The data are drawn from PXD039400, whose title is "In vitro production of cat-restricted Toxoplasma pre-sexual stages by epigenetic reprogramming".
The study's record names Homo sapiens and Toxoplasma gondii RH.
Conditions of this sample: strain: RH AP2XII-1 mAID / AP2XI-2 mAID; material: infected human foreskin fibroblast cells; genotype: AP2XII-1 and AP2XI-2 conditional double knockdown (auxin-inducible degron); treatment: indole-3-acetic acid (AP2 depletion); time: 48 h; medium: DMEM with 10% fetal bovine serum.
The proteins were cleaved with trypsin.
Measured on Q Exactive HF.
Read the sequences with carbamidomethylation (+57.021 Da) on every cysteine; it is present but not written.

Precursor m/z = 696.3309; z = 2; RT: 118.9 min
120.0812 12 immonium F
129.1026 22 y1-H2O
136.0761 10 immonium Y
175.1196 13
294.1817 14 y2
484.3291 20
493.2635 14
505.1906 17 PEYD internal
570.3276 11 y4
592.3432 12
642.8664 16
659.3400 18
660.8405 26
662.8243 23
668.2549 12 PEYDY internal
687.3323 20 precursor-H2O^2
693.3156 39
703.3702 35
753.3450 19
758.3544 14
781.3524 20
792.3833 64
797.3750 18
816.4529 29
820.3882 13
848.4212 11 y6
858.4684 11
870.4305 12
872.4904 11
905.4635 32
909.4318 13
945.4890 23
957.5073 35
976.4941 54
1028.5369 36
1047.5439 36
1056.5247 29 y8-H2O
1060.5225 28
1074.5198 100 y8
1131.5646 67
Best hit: [Acetyl]-M[Oxidation]KPEYDYLFK (fairly high)
Modifications: acetylation on the N-terminus and oxidation on M1; Theoretical neutral mass: 1390.6479 Da; Error: -0.5 ppm; Bonds covered: 4 of 9; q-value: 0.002; Protein: RAS small GTpase, putative (BN1205_031110, A0A0F7V3L5); Position in protein: 1-10